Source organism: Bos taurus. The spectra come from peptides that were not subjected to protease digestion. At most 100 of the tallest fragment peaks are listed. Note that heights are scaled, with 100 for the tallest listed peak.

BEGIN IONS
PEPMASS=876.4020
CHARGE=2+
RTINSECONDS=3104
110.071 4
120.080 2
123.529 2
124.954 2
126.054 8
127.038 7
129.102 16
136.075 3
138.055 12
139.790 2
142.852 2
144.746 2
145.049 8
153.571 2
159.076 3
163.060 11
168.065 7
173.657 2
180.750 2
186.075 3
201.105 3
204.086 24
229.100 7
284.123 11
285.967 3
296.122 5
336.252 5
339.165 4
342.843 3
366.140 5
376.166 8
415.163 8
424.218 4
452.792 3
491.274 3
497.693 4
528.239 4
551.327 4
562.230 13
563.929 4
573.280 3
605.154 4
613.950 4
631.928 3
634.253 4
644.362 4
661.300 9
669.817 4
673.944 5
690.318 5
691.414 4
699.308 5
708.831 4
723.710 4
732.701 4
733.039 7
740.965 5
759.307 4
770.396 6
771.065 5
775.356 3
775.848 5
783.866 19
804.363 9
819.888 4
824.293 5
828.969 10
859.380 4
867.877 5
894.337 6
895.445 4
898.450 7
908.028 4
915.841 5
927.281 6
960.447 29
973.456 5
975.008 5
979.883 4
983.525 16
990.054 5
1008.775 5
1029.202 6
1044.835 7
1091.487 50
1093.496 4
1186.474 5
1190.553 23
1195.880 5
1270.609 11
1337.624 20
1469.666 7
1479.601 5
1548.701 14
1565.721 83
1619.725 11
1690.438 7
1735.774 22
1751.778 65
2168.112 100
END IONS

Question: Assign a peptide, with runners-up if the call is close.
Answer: DAPMFVMGVNHEKYN - 99%

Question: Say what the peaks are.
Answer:
296.122 → y(2)
424.218 → y(3)
690.318 → y(5)
804.363 → y(6)
960.447 → y(8)
1091.487 → y(9)
1190.553 → y(10)
1337.624 → y(11)
1565.721 → y(13)
284.123 → b(3)
415.163 → b(4)
562.230 → b(5)
661.300 → b(6)
1619.725 → b(14)
1548.701 → y(13)-NH3
159.076 → a(2)
867.877 → precursor-NH3++
1751.778 → precursor
376.166 → PMF internal
110.071 → imm(H)
120.080 → imm(F)
136.075 → imm(Y)

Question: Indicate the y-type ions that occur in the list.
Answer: y2, y3, y5, y6, y8, y9, y10, y11 and y13.

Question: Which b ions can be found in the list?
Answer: b3, b4, b5, b6 and b14.

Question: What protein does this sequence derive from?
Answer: Glyceraldehyde-3-phosphate dehydrogenase (GAPDH, P10096), residues 125 to 139; the same sequence is also encoded elsewhere (other genes: 4).